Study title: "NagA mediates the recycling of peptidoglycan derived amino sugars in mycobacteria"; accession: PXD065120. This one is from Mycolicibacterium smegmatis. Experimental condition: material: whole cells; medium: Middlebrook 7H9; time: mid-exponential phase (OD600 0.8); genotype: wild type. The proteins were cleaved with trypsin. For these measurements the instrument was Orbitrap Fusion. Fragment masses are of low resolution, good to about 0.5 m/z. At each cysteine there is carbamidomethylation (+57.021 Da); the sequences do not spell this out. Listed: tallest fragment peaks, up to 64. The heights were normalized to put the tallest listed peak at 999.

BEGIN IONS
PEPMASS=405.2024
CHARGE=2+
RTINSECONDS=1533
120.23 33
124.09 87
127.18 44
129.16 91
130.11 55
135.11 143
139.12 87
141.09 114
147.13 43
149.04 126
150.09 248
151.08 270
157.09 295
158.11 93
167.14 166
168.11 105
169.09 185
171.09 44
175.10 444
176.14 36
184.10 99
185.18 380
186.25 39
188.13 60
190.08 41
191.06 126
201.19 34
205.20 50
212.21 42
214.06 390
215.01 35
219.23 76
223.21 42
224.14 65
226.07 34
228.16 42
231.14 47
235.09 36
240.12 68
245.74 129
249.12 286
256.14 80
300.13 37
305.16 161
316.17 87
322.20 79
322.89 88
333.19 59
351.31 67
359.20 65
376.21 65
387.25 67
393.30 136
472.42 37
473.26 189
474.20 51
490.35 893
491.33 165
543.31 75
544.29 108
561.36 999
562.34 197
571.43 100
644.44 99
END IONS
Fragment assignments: 175.10 -> y1 | 322.20 -> y2 | 393.30 -> y3 | 490.35 -> y4 | 245.74 -> y4^2+ | 561.36 -> y5 | 249.12 -> b2 | 157.09 -> y1-H2O | 305.16 -> y2-NH3 | 376.21 -> y3-NH3 | 473.26 -> y4-NH3 | 543.31 -> y5-H2O | 544.29 -> y5-NH3 | 231.14 -> b2-H2O | 120.23 -> Imm-F | 474.20 -> y4-NH3 iso1 | 491.33 -> y4 iso1 | 562.34 -> y5 iso1
Candidate sequences:
* TM(+15.99)APAFR [99%]
Modifications: oxidation on M2 | Calculated mass: 808.3902 Da | Precursor error: +0.1 ppm | Backbone bonds with an ion: 5 of 6 | Order taken from the database: T1-M2